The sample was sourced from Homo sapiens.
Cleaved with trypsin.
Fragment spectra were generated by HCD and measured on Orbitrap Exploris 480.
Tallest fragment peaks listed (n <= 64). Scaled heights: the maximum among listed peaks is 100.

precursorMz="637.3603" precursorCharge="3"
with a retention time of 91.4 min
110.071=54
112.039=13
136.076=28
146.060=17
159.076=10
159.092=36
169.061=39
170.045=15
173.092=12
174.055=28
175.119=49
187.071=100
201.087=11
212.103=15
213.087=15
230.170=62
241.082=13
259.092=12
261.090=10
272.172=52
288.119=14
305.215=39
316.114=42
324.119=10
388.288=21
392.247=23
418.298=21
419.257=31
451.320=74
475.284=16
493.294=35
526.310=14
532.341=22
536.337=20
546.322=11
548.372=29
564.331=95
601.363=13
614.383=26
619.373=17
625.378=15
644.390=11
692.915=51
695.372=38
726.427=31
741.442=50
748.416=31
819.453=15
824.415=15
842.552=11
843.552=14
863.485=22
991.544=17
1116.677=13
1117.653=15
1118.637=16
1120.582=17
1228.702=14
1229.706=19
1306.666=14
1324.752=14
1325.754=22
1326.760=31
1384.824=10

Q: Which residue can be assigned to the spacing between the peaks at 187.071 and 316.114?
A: They sit 129.043 apart, and that matches glutamate (E) (residue mass 129.043).

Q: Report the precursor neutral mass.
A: M = (m/z − 1.00728) × 3 = 1909.059 Da.

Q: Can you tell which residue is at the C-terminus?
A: R, arginine.

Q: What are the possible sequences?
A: (ac)-SGELPPNINIK(tmtpro)EPR
Match probability: 99%

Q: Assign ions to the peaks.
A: 159.076: a2, 169.061: b2-H2O, 175.119: y1, 187.071: b2, 272.172: y2, 288.119: a3, 305.215: whole tag, 316.114: b3, 644.390: y8++, 692.915: y9++, 741.442: y10++, 1384.824: y9
Probable second peptide in the scan: (tmtpro)-STAMEETAIWEQHTVTLHR (4+, m/z 636.83): 493.294: b2, 526.310: y4, 564.331: b3, 625.378: y5, 695.372: b4, 726.427: y6, 824.415: b5, 863.485: y7, 991.544: y8, 1120.582: y9, 1306.666: y10